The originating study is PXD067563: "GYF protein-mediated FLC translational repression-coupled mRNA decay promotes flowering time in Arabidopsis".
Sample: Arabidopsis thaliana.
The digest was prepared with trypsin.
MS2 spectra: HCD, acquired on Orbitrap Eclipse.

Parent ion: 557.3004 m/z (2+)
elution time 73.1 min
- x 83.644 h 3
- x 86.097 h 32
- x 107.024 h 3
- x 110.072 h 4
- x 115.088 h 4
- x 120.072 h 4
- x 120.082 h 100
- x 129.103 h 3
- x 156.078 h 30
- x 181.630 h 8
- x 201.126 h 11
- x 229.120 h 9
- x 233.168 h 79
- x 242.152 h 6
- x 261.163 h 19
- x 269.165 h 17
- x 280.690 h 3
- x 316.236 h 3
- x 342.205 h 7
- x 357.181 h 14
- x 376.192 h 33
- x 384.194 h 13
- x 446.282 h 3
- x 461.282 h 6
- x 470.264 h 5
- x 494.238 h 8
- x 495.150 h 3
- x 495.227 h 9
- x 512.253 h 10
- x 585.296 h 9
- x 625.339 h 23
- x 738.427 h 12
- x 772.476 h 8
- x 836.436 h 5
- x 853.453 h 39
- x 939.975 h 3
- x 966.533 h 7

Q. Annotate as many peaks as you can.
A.
ion	m/z
Imm-L/I	86.097
Imm-H	110.072
Imm-F	120.082
y1	156.078
internal-LD-CO	201.126
internal-LD	229.120
a2	233.168
internal-LQ	242.152
b2	261.163
y2	269.165
internal-LDI	342.205
internal-LQD	357.181
b3	376.192
y3	384.194
internal-DILQ	470.264
y4-H2O	494.238
y4-NH3	495.227
y4	512.253
y5	625.339
y6	738.427
y7	853.453
y8	966.533

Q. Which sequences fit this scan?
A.
* FLDILQDLH, confident

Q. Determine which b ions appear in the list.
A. b2 and b3.

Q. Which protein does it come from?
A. Phosphoenolpyruvate carboxylase 2 (PPC2, Q5GM68), residues 41 to 49 (other genes whose proteins hold it: 6).

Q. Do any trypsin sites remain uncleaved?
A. Count: 0.

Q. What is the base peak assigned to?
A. The peak at m/z 120.082 is assigned to Imm-F, which represents the immonium ion of phenylalanine.